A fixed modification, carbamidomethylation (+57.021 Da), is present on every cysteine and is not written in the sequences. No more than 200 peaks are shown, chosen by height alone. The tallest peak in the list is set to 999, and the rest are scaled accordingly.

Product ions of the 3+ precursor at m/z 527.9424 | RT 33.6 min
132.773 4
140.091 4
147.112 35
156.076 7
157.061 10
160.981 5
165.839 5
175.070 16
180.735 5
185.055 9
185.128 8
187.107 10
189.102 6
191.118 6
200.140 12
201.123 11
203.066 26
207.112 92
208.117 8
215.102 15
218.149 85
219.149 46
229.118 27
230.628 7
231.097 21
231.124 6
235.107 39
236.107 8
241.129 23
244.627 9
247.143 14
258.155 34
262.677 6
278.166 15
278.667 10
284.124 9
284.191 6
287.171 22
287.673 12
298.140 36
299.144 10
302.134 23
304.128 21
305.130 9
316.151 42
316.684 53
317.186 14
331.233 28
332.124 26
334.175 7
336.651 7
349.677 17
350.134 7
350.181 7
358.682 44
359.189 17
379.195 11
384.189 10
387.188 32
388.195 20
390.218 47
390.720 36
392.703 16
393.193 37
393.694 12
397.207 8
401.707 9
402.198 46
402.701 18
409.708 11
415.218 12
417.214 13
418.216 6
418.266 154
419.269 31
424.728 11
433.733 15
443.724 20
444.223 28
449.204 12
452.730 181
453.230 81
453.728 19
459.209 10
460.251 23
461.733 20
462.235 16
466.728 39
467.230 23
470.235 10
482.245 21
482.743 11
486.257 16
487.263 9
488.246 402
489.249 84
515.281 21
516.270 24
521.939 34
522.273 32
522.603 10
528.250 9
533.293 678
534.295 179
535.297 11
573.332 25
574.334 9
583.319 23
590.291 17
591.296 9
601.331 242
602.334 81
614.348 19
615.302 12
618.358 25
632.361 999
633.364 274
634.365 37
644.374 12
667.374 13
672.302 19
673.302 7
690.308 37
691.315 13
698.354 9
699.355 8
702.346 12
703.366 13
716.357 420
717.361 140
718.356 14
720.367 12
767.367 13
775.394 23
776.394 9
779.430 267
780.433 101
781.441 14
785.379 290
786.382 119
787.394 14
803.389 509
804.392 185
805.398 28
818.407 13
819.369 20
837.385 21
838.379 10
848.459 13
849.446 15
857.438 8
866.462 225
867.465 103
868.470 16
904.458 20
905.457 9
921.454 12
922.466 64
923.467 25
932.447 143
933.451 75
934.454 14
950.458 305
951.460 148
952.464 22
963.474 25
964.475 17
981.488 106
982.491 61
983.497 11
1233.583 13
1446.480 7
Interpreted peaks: 632.361 -> y6, 533.293 -> y5, 803.389 -> b7, 716.357 -> b6, 488.246 -> b4, 950.458 -> b8, 785.379 -> b7-H2O, 633.364 -> y6 M+1, 779.430 -> y7, 601.331 -> b5, 866.462 -> y8, 804.392 -> b7 M+1, 534.295 -> y5 M+1, 418.266 -> y4, 951.460 -> b8 M+1, 932.447 -> b8-H2O, 717.361 -> b6 M+1, 786.382 -> b7-H2O M+1, 981.488 -> y9, 867.465 -> y8 M+1, 780.433 -> y7 M+1, 207.112 -> internal-SF-CO, 218.149 -> y2, 489.249 -> b4 M+1, 602.334 -> b5 M+1, 933.451 -> b8-H2O M+1, 922.466 -> a8, 982.491 -> y9 M+1, 316.684 -> y6^2, 390.218 -> y7^2, 402.198 -> b7^2, 219.149 -> internal-FV-CO, 358.682 -> b6^2, 316.151 -> internal-IDS, 235.107 -> internal-SF, 466.728 -> b8-H2O^2, 393.193 -> b7-H2O^2, 634.365 -> y6 M+2, 298.140 -> internal-IDS-H2O, 390.720 -> y7^2 M+1, 147.112 -> y1, 521.939 -> precursor-H2O^3, 258.155 -> b2, 387.188 -> internal-DSLA, 522.273 -> precursor-H2O^3 M+1, 419.269 -> y4 M+1, 805.398 -> b7 M+2, 331.233 -> y3, 229.118 -> internal-ID, 203.066 -> internal-DS, 332.124 -> internal-DSF-H2O, 573.332 -> a5, 963.474 -> y9-H2O, 923.467 -> a8 M+1, 516.270 -> y5-NH3, 467.230 -> b8-H2O^2 M+1, 302.134 -> internal-VDS, 583.319 -> b5-H2O, 460.251 -> a4, 241.129 -> b2-NH3, 775.394 -> a7, 952.464 -> b8 M+2, 482.245 -> y9-H2O^2, 231.097 -> internal-TE, 515.281 -> y5-H2O, 614.348 -> y6-H2O, 402.701 -> b7^2 M+1, 964.475 -> y9-H2O M+1, 349.677 -> b6-H2O^2, 868.470 -> y8 M+2, 175.070 -> internal-DS-CO, 215.102 -> internal-VD, 433.733 -> y8^2, 934.454 -> b8-H2O M+2, 247.143 -> internal-FV, 317.186 -> y6^2 M+1, 781.441 -> y7 M+2, 1233.583 -> b11-H2O, 449.204 -> internal-DSFV, 393.694 -> b7-H2O^2 M+1, 200.140 -> y2-H2O, 415.218 -> internal-VDSL, 201.123 -> y2-NH3, 482.743 -> y9-H2O^2 M+1, 983.497 -> y9 M+2, 424.728 -> y8-H2O^2, 535.297 -> y5 M+2, 470.235 -> b4-H2O, 187.107 -> internal-VD-CO, 459.209 -> internal-TEID, 299.144 -> internal-IDS-H2O M+1, 522.603 -> precursor-H2O^3 M+2, 185.055 -> internal-DS-H2O, 244.627 -> b4^2, 284.124 -> internal-VDS-H2O, 776.394 -> a7 M+1, 574.334 -> a5 M+1, 185.128 -> internal-LA, 208.117 -> internal-SF-CO M+1, 334.175 -> internal-SFV, 350.181 -> b6-H2O^2 M+1, 350.134 -> internal-DSF
Likeliest peptide: TRTEIDSFVDSLAK - secure
Error: +0.5 ppm
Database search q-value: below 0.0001
Observed mass: 1580.805 Da
Residues the ladder does not order: T1-R2, T3-E4

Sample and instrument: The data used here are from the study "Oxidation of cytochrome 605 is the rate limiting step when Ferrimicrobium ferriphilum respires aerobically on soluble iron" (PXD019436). Species of origin: Ferrimicrobium acidiphilum DSM 19497. Sample conditions: strain: DSM 19497; material: cells. Enzyme: trypsin. Spectra were acquired by HCD fragmentation; the instrument was Orbitrap Fusion.